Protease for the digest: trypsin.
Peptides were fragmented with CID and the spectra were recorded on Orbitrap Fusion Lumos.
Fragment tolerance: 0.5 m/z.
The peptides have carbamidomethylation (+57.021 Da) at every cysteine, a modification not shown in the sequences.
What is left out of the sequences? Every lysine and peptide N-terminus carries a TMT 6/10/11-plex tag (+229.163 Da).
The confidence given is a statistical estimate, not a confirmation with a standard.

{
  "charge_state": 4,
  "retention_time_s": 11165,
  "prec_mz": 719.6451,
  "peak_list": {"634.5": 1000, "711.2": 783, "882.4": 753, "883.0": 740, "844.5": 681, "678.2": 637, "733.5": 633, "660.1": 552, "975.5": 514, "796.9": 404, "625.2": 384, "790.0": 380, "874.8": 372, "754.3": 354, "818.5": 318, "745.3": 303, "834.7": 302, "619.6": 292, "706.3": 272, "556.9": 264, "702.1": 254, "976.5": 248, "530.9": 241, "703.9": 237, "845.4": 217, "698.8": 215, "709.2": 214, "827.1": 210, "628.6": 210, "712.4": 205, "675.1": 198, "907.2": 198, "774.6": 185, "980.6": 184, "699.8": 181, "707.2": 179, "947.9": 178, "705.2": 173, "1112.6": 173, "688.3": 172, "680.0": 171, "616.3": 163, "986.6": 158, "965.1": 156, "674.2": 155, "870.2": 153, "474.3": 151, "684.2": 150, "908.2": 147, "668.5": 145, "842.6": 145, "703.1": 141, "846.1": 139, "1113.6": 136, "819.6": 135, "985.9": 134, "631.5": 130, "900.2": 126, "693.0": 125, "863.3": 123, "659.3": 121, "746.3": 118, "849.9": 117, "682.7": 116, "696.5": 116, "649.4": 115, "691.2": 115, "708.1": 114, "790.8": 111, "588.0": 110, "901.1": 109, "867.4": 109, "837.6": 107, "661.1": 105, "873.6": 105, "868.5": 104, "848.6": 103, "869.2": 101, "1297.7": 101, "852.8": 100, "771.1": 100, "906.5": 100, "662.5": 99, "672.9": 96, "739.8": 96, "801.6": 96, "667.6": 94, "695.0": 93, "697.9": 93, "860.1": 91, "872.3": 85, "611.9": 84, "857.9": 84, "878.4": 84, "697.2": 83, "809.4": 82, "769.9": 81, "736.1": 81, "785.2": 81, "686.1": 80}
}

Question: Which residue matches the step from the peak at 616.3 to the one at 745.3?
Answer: Taking the difference yields 129.0, in agreement with glutamate (E), residue mass 129.0.

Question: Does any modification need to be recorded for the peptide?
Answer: Negative.

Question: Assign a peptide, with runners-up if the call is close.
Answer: KCTVIGGSGFLGQHMVEQLLSR
Conf.: 0.99

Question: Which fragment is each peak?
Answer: 530.9 b5++; 588.0 b7++; 616.3 y5; 631.5 b8++; 634.5 b14+++; 649.4 y11++; 660.1 b9++; 678.2 b15+++; 711.2 b16+++; 733.5 b10++; 745.3 y6; 746.3 y6 13C; 754.3 b17+++; 790.0 b11++; 796.9 b18+++; 818.5 b12++; 834.7 b19+++; 844.5 y7; 845.4 y7 13C; 848.6 b3; 882.4 b13++; 965.1 y18++; 975.5 y8; 976.5 y8 13C; 1112.6 y9; 1113.6 y9 13C; 1297.7 y11